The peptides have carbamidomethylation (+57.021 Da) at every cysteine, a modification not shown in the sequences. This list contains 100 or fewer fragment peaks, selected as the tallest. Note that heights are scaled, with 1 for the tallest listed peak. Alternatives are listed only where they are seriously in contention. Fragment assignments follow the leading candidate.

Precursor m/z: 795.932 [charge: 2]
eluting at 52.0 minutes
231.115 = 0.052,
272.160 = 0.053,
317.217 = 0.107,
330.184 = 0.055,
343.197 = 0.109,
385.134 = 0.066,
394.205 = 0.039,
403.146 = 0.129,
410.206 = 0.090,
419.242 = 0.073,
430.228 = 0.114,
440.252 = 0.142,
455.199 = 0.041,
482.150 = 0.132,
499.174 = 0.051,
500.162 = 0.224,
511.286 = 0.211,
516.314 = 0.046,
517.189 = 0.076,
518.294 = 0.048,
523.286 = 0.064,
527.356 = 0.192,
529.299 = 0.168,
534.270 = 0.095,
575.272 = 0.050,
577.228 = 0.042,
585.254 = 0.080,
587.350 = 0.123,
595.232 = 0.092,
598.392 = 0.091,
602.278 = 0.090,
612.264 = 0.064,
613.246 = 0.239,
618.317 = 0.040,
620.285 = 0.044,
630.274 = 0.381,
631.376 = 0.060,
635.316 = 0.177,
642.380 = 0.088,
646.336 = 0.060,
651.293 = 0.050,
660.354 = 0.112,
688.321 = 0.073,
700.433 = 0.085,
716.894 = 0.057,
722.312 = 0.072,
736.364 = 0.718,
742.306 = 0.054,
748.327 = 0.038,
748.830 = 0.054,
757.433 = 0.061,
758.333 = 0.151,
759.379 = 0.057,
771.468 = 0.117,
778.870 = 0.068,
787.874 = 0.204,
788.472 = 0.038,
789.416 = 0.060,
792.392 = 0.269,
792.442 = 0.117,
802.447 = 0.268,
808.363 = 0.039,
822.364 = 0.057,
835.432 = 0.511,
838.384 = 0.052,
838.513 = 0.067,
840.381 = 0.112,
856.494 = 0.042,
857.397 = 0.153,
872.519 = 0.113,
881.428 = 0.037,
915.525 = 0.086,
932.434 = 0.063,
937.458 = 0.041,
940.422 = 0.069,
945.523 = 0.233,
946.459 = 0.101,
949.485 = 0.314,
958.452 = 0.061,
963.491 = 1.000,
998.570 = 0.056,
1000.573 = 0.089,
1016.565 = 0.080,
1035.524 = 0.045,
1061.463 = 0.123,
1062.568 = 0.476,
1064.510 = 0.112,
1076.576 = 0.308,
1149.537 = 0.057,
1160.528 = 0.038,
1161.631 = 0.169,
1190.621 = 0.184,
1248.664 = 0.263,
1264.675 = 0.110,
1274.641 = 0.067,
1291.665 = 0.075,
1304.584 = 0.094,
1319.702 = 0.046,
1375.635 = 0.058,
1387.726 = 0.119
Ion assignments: b3 = 272.160, y3 = 317.217, b4 = 343.197, b5 = 430.228, b6-H2O = 511.286, y5 = 527.356, b6 = 529.299, y6 = 598.392, b7 = 642.380, y13^2 = 660.354, y14^2 = 716.894, b8 = 789.416, y8 = 802.447, y9 = 949.485, y10-CH4SO = 998.570, y10 = 1062.568, b11 = 1064.510, y11 = 1161.631, y12 = 1248.664, b13 = 1274.641, y13 = 1319.702, b14 = 1387.726
Putative peptide: SALASVIM(+15.99)GM(+15.99)APILGK
Confidence: 99%
Other possibilities: none found
Modifications: oxidation on M8 and oxidation on M10; Molecular formula: C69H123N17O21S2; Calculated monoisotopic mass: 1589.8521 Da; Intensity explained: 26%; Backbone bonds with an ion: 11 of 15; From protein: Serine/threonine-protein phosphatase 2A 65 kDa regulatory subunit A alpha isoform (PP2AA1, Q38845); Location: 337-352; Neutral mass: 1589.849 Da
Probable second peptide in the scan: VLQFHNNMTGDEGATAIAEIVR, charge 3, m/z 796.06; its peaks: y4 = 516.314, y5 = 587.350, y6 = 700.433, y7 = 771.468, y8 = 872.519, y10 = 1000.573

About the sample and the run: Sampled organism(s): Arabidopsis thaliana. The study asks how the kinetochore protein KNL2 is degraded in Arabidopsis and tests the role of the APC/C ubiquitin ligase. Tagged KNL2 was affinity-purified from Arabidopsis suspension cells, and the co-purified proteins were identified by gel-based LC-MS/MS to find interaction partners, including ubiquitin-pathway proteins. The proteins underwent trypsin digestion. Spectrometer: maXis.